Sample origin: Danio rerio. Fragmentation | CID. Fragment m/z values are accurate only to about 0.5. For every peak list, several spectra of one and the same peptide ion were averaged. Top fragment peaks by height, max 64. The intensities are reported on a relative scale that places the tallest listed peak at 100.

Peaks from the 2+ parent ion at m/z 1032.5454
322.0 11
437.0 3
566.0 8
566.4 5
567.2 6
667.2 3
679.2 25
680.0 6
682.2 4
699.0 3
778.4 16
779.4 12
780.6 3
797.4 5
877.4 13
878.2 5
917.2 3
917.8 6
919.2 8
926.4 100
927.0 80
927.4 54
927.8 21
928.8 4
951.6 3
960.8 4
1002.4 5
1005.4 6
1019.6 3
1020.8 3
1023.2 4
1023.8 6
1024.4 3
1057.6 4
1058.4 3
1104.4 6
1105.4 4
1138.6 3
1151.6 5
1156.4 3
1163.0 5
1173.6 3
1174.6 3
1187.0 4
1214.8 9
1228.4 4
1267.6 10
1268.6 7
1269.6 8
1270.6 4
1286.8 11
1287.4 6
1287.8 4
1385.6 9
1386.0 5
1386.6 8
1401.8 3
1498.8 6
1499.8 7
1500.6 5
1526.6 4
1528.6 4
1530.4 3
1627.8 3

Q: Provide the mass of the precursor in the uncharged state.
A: 2063.076 Da, the result of (m/z minus 1.00728) times 2.

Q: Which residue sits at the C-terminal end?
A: Residue: arginine (R).

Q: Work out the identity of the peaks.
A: 926.4 = y15 2+; 679.2 = y5; 778.4 = y6; 877.4 = y7; 322.0 = y2; 1286.8 = b11; 1267.6 = y10; 1385.6 = b12; 566.0 = y4; 1269.6 = b11-NH3; 1498.8 = b13; 1104.4 = y9; 797.4 = b7; 1270.6 = b11-NH3 13C; 1105.4 = y9 13C; 1526.6 = y12; 1627.8 = b14; 437.0 = y3

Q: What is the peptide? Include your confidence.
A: LVPLDQMYNLVVLEDFR
Confidence in the match: almost certain
Next best: none in contention

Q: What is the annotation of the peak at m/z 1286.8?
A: Assignment for m/z 1286.8: b11, i.e. the first 11 residues (LVPLDQMYNLV), charge 1+.